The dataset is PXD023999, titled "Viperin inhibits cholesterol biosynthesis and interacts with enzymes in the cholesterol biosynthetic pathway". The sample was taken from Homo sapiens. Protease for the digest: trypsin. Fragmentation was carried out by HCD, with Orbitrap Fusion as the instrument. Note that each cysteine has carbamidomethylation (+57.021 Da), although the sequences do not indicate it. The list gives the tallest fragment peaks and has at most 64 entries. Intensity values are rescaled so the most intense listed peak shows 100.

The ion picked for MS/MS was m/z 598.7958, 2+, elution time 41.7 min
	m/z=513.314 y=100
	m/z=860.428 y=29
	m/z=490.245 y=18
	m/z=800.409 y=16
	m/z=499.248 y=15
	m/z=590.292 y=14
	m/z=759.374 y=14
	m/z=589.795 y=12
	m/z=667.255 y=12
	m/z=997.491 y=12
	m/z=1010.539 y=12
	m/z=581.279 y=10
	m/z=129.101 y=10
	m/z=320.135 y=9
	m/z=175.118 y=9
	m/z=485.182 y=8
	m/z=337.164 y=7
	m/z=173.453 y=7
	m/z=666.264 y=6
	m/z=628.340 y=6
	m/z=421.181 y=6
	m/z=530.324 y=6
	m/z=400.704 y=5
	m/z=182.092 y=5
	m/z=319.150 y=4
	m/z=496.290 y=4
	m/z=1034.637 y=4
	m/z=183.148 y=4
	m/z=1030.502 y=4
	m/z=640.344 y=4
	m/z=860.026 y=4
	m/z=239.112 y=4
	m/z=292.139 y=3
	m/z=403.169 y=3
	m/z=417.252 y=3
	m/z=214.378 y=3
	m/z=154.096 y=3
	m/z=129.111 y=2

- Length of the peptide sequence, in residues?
  Peptide length = 10 residues.

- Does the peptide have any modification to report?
  No, there is none to report.

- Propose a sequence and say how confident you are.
  QAHTMDPQLR [near certain]

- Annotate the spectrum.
  175.118	y1
182.092	b2-H2O
239.112	int. HT
319.150	b3-H2O
320.135	b3-NH3
337.164	b3
421.181	b4-NH3
485.182	int. HTMD
490.245	y8-H2O^2
496.290	y4-NH3
499.248	y8^2
513.314	y4
589.795	parent-H2O^2
590.292	parent-H2O^2 13C
628.340	y5
666.264	b6-H2O
667.255	b6-NH3
759.374	y6
860.428	y7
997.491	y8

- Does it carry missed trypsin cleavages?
  No.